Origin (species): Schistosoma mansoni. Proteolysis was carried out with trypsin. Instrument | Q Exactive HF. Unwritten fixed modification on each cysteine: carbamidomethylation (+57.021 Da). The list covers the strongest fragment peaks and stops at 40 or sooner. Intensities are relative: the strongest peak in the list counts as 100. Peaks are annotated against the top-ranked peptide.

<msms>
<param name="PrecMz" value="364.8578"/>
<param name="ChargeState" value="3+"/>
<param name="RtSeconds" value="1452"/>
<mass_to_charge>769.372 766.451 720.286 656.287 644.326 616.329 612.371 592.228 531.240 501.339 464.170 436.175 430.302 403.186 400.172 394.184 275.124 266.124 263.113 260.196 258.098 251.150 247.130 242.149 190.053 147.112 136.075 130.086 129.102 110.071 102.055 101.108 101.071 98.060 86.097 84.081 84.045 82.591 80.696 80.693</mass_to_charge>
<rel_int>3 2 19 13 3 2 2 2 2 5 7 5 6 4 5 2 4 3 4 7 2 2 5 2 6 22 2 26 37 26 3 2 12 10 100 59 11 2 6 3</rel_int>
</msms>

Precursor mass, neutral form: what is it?
Neutral mass = 3 × (m/z − 1.00728) = 1091.552 Da.

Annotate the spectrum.
147.112 (y1) | 260.196 (y2) | 430.302 (y4) | 501.339 (y5) | 766.451 (y7) | 190.053 (b1) | 464.170 (b3) | 592.228 (b4) | 720.286 (b6) | 129.102 (y1-H2O) | 130.086 (y1-NH3) | 612.371 (y6-NH3) | 263.113 (b2-CH4SO) | 400.172 (b3-CH4SO) | 656.287 (b6-CH4SO) | 769.372 (b7-CH4SO) | 436.175 (a3) | 242.149 (internal-AGL) | 247.130 (internal-HH-CO) | 266.124 (internal-HQ) | 275.124 (internal-HH) | 394.184 (internal-HQAG) | 403.186 (internal-HHQ) | 84.045 (imm. Q-NH3) | 84.081 (imm. K-NH3) | 86.097 (imm. L/I) | 101.071 (imm. Q) | 101.108 (imm. K) | 110.071 (imm. H)

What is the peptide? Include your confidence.
1. [+42.0106]-M[+15.9949]HHQAGLIK [0.99]

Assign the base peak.
The ion imm. L/I accounts for m/z 86.097: the immonium ion of leucine or isoleucine.